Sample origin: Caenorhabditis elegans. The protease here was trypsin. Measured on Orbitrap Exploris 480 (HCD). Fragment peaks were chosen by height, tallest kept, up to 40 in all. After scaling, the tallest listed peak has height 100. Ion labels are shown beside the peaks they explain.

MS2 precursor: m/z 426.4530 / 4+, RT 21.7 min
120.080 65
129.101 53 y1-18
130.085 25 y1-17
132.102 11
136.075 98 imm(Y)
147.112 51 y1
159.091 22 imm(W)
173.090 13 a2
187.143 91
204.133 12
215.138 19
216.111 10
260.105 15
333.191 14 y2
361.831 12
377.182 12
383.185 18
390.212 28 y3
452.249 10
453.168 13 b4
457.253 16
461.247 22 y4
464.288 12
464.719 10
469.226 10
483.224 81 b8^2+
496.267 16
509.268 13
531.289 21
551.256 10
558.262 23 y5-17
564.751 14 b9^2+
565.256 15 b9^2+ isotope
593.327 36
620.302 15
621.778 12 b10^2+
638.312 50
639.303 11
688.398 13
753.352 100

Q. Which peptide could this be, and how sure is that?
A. AEHDLRENYNAGWK (0.99)

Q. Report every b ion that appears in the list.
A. b4, b8, b9 and b10.

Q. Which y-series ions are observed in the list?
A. y1, y2, y3 and y4.